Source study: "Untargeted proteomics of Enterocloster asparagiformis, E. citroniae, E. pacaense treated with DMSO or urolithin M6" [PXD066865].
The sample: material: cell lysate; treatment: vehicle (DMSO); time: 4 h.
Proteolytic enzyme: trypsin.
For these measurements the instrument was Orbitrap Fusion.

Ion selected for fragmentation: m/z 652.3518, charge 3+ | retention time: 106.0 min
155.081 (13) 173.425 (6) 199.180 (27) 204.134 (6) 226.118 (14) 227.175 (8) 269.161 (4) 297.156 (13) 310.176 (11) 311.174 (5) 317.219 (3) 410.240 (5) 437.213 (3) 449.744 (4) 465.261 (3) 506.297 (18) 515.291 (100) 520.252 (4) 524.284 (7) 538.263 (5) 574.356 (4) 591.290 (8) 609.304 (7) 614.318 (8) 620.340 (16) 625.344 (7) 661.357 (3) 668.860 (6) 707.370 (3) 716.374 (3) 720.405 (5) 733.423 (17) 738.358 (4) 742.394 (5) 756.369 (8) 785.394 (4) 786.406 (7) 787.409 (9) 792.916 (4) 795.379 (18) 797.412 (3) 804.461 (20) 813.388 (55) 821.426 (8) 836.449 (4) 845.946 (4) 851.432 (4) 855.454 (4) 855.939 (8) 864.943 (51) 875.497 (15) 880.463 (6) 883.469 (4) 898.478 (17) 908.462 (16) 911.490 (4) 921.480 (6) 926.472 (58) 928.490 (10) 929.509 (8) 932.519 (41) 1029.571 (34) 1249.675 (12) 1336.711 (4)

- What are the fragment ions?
  310.176 y2+ | 506.297 y4+ | 620.340 y5+ | 733.423 y6+ | 804.461 y7+ | 875.497 y8+ | 932.519 y9+ | 1029.571 y10+ | 515.291 y10++ | 437.213 b4+ | 538.263 b5+ | 609.304 b6+ | 756.369 b7+ | 813.388 b8+ | 926.472 b9+ | 520.252 b5-H2O+ | 591.290 b6-H2O+ | 738.358 b7-H2O+ | 795.379 b8-H2O+ | 908.462 b9-H2O+ | 716.374 b15-H2O++ | 785.394 a8+ | 898.478 a9+ | 155.081 internal PG | 226.118 internal PGA | 297.156 internal PGAA | 311.174 internal NPV | 410.240 internal PGAAI | 524.284 internal PGAAIN

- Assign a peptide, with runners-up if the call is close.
  EGIHTAFGIPGAAINPVYK, probability 99%

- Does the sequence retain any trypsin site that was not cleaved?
  Zero.

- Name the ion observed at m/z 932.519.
  m/z 932.519 is assigned as y9+, that is, the last 9 residues (GAAINPVYK), charge 1+.

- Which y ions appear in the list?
  y2, y4, y5, y6, y7, y8, y9 and y10.

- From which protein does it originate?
  Glyoxylate carboligase (ABID13_002831, A0AA41K554, Enterocloster citroniae), residues 16 to 34.